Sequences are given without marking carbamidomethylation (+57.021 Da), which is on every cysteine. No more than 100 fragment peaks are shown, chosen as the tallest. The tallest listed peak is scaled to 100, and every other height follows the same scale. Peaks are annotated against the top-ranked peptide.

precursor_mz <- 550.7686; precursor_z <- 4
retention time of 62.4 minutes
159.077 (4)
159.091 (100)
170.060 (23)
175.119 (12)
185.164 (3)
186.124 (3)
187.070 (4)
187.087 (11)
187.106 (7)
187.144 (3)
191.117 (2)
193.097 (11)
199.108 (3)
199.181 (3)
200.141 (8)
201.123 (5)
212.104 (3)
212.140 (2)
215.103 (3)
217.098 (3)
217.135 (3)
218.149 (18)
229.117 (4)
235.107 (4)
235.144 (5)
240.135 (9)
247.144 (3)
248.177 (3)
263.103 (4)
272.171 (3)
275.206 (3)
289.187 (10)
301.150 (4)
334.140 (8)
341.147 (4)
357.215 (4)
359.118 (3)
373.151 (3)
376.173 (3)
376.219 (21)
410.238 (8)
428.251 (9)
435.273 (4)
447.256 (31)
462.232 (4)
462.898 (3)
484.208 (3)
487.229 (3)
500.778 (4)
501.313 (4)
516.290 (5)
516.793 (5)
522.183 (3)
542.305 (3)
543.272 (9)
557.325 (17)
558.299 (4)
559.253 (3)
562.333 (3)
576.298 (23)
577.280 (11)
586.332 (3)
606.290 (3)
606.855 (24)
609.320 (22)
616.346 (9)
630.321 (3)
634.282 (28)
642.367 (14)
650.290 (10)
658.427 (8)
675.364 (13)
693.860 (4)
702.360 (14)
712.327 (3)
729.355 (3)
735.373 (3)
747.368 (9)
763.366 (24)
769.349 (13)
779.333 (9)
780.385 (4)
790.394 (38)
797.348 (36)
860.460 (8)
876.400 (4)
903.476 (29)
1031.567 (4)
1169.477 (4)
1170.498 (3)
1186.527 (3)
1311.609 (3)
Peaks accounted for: 218.149: y2 +AK | 289.187: y3 +A | 376.219: y4 +S | 447.256: y5 +A | 576.298: y6 +E | 675.364: y7 +V | 790.394: y8 +D | 903.476: y9 +L | 1031.567: y10 +K | 516.290: y10^2 | 609.320: y12^2 +GE | 702.360: y13^2 +W | 462.232: b4 | 634.282: b6 +DG | 797.348: b7 +Y | 1169.477: b10 +WGE | 200.141: y2-H2O | 201.123: y2-NH3 | 559.253: b5-H2O | 779.333: b7-H2O | 248.177: a2 | 606.290: a6 | 769.349: a7 | 159.077: internal-AS | 187.070: internal-GE | 187.106: internal-DV-CO | 215.103: internal-DV | 229.117: internal-LD | 301.150: internal-ASAA | 334.140: internal-FGE | 357.215: internal-KLD | 359.118: internal-GEDG | 373.151: internal-WGE | 428.251: internal-GEKL | 159.091: imm(W) | 516.793: y10^2 iso1
Proposed sequence: KFGEDGYWGEKLDVEASAAK
Reliability: 0.99
Runners-up: none close
PTMs: none
Chemical formula: C99H146N24O33
Theoretical neutral mass: 2199.0484 Da
Error: -1.4 ppm
Matched intensity: 59%
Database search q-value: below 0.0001
Observed mass: 2199.045 Da
Order not fixed by the main ion series: K1-E4, D5-G6, G9-E10, A19-K20

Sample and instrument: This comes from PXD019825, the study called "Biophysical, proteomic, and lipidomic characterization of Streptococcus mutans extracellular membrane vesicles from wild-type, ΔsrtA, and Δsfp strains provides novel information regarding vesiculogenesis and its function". The sample originates from Streptococcus mutans serotype C. The sample: material: cytoplasmic membrane; medium: Terleckyj defined medium; genotype: srtA deletion. The proteins were cleaved with trypsin. The instrument in this experiment was Q Exactive HF.